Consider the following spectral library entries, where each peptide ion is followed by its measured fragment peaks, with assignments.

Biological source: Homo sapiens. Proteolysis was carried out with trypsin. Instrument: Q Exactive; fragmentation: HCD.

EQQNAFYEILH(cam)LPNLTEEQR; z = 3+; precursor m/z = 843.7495
175.12 79 y1+
212.10 99 int(PN)
240.10 258 b2-H2O+
243.11 71 int(QN)
258.11 105 b2+
293.11 68 int(YE)
303.18 124 y2+
308.17 98 int(LH(cam))
368.16 112 b3-H2O+
421.26 65 int(ILH(cam))
437.18 59
440.18 55 int(FYE)
465.18 62
482.20 108 b4-H2O+
536.21 86
553.24 215 b5-H2O+
554.23 77
647.33 137 y10++
662.31 65 y5+
703.87 61 y11++
704.37 80 y11++ iso1
713.36 53
760.42 62 y12++
824.94 125 y13++
860.43 71
906.47 291 y14++
973.51 77
980.00 254 y15++
986.49 999 y8+
999.48 130
1000.50 67
1015.53 137 y16++
1045.56 67
1072.55 89 y17++
1073.05 186 y17++ iso1
1099.57 349 y9+
1128.05 84 y18-NH3++
1136.58 109 y18++
1293.66 250 y10+
1406.74 109 y11+
Reliability: 90%

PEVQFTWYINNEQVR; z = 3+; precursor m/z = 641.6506
136.08 993 imm. Y
159.09 540 imm. W
175.12 251 y1+
187.09 104
199.11 99 a2+
226.16 120
227.10 334 b2+
249.16 124
323.21 215
326.17 232 b3+
359.21 138
402.25 138 y3+
454.23 292 b4+
531.29 148 y4+
566.37 530
601.30 187 b5+
602.32 195
645.33 440 y5+
673.37 115
684.33 250 b6-H2O+
702.35 210 b6+
713.44 214
742.35 236 y6-NH3+
743.34 120
759.37 742 y6+
760.36 999
770.35 127
826.54 96
830.44 179
848.45 140
855.44 121 y7-NH3+
870.42 164 b7-H2O+
872.46 401 y7+
873.45 465
888.42 142 b7+
947.52 204
1035.52 179 y8+
1036.51 184 y8+ iso1
1094.59 107
1095.57 104
Reliability: 99%